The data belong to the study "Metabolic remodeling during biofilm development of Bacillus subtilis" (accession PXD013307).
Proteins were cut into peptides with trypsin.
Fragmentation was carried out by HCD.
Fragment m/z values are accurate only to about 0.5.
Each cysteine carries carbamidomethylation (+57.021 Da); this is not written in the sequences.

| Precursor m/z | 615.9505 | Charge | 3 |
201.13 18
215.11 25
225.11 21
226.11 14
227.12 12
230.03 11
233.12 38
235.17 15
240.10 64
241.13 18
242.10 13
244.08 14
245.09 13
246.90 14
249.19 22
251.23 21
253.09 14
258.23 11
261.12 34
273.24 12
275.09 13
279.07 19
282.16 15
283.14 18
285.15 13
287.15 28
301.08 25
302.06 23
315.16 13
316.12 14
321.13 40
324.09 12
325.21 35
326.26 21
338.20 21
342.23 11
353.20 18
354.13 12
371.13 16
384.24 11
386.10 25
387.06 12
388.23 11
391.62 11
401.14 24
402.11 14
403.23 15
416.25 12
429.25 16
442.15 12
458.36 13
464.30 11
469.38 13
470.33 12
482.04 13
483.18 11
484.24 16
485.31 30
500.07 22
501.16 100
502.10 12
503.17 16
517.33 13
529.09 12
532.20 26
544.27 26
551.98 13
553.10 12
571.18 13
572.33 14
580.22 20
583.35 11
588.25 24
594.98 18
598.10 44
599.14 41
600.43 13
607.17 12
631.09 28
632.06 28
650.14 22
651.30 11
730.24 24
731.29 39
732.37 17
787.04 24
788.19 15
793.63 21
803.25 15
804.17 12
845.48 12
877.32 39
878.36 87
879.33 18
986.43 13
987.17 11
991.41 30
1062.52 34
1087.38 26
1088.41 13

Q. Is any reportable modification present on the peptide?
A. No, nothing to report.

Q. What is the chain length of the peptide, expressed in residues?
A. Residues: 16.

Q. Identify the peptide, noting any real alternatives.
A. MENGDVITAQHWMTGR (highly likely)

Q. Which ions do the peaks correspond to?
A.
233.12	a2
261.12	b2
464.30	y4
544.27	y9++
650.14	y5 or y11++
793.63	y14++
986.43	y8
1087.38	y9
1088.41	y9 iso1

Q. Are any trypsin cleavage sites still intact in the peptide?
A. Zero missed sites.